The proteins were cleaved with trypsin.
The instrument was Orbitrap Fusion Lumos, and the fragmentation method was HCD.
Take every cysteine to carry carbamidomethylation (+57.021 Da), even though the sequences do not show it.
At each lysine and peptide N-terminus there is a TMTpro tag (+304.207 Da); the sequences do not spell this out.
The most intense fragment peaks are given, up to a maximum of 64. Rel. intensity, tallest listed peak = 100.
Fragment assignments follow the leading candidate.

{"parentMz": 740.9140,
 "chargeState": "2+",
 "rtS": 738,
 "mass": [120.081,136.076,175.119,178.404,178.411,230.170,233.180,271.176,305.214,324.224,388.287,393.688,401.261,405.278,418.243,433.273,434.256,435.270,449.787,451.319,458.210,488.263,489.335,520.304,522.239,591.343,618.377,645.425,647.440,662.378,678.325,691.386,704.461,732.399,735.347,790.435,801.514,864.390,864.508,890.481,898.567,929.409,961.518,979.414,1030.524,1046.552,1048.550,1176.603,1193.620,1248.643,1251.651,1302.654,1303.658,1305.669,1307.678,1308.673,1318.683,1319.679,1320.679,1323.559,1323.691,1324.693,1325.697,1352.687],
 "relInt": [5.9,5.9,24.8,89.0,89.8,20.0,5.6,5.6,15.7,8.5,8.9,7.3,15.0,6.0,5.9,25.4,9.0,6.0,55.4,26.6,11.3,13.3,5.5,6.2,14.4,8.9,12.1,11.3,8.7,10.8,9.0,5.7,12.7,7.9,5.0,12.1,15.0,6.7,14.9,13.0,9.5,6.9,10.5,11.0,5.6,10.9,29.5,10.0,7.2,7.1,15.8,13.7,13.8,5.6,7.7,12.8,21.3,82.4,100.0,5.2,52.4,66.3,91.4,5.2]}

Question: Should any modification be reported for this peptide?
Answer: No modification to report.

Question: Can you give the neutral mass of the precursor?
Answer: 1479.813 Da, which is the difference m/z − 1.00728 multiplied by 2.

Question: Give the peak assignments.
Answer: 120.081 imm. F, 175.119 y_1, 271.176 y_2-NH3, 305.214 whole tag, 405.278 a_1, 418.243 y_3-NH3, 433.273 b_1, 435.270 y_3, 520.304 b_2, 591.343 b_3, 662.378 b_4, 691.386 y_6, 732.399 precursor-NH3^2, 790.435 b_5, 890.481 y_8, 961.518 y_9, 1046.552 b_8, 1048.550 y_10, 1176.603 b_9-NH3, 1193.620 b_9

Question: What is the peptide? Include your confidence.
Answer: QSAAQQGAFLR
Reliability: near certain

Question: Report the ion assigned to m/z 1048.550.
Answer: The annotation at m/z 1048.550 is y_10, which stands for the last 10 residues (SAAQQGAFLR), charge 1+.